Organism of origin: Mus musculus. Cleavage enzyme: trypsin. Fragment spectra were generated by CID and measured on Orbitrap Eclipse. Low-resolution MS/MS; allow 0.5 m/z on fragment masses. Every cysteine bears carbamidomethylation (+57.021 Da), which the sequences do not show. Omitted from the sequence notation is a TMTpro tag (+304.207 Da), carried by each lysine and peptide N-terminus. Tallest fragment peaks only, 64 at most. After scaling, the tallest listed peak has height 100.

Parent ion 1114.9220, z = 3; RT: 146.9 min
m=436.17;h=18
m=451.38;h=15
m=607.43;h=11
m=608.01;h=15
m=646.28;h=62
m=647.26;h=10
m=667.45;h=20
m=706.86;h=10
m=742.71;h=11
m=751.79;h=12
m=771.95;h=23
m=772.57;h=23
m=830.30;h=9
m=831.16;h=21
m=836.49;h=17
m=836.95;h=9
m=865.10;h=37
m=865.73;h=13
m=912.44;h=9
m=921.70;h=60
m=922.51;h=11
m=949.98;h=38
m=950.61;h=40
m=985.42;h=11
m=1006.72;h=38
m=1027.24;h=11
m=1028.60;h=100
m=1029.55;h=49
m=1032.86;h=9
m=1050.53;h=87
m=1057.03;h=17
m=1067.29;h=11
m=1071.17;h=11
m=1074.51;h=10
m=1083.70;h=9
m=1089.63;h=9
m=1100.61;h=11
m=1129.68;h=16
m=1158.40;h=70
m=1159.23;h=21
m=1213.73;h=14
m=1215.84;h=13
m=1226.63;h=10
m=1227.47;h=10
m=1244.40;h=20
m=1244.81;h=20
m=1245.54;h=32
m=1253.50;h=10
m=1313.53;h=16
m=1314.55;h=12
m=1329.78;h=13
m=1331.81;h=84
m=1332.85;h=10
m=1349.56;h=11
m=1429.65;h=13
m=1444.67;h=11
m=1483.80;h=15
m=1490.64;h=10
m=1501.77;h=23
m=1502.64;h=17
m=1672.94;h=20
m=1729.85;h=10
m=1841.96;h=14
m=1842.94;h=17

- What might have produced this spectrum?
    MPIPELDLSELEGLGLSDTPTYESK (prob. 99%)

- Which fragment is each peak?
  y6 1028.60
b17++ 1050.53
y9 1331.81
b19++ 1158.40
b3 646.28
b14++ 921.70
y6 isotope 1029.55
b15++ 949.98
b16++ 1006.72
b13++ 865.10
y11 1501.77
y3 667.45
y8 1244.81
b1 436.17
y13++ or b12++ 836.49
y11 isotope 1502.64
b14 isotope 1842.94
y7 1129.68
y11-H2O 1483.80
y1 451.38
b14 1841.96
b8 1213.73
b10 1429.65
b22-H2O++ 1329.78
y22++ 1349.56
b7 1100.61
y10 1444.67
b6 985.42
y9 isotope 1332.85
y8-H2O 1226.63
b3 isotope 647.26
y4 830.30